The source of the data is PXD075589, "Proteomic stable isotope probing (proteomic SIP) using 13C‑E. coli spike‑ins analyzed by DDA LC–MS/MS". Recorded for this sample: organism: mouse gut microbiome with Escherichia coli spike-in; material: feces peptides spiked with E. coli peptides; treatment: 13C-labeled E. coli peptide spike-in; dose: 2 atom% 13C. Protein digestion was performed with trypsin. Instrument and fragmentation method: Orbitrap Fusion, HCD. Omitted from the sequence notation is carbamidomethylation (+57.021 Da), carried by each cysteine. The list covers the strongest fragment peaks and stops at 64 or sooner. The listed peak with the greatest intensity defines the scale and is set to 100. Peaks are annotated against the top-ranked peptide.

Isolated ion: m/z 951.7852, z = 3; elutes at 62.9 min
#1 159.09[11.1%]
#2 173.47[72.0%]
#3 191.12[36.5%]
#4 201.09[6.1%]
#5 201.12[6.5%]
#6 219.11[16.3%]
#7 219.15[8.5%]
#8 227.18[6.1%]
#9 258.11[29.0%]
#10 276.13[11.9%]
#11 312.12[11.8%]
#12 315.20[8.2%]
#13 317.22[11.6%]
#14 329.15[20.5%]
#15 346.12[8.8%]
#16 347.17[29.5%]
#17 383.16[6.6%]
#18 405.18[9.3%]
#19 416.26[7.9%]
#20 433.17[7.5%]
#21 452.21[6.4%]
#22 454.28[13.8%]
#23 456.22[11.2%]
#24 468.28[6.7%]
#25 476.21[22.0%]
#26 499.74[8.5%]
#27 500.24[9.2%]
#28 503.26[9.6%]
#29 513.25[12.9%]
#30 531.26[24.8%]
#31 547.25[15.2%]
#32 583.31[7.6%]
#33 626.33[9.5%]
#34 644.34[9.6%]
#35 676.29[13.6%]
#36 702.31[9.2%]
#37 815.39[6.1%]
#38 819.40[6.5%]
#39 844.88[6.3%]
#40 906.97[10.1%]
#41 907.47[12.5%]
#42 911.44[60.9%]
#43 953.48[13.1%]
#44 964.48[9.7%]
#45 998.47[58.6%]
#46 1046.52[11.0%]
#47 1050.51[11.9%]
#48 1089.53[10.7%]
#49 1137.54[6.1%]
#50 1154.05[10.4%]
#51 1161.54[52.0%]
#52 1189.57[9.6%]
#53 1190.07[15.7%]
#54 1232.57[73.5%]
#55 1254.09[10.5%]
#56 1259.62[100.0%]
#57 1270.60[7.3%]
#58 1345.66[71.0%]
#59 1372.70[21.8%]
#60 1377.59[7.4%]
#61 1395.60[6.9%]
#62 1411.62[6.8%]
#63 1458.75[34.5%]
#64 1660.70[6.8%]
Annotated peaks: 317.22 -> y3; 454.28 -> y4; 583.31 -> y5; 911.44 -> y8; 456.22 -> y8^2; 998.47 -> y9; 499.74 -> y9^2; 1161.54 -> y10; 1232.57 -> y11; 1345.66 -> y12; 1458.75 -> y13; 906.97 -> y17^2; 964.48 -> y18^2; 1089.53 -> y20^2; 1154.05 -> y21^2; 1189.57 -> y22^2; 1254.09 -> y23^2; 219.11 -> b2; 347.17 -> b3; 476.21 -> b4; 547.25 -> b5; 676.29 -> b6; 1395.60 -> b13; 1377.59 -> b13-H2O; 191.12 -> a2; 201.09 -> EA internal; 201.12 -> SL internal; 227.18 -> LI internal; 258.11 -> QE internal; 276.13 -> FQ internal; 329.15 -> QEA internal; 405.18 -> FQE internal; 433.17 -> YDGP internal; 500.24 -> y9^2 iso1; 907.47 -> y17^2 iso1; 1190.07 -> y22^2 iso1
Candidates:
1) AFQEAESYDGPSLIIAYSPCAEHGIK (prob. 99%)
PTMs: only the fixed ones | Molecular formula: C127H189N31O42S | Calculated mass: 2852.3327 Da | Precursor mass error: +0.4 ppm | Bonds covered: 16 of 25 | Measured neutral mass: 2852.334 Da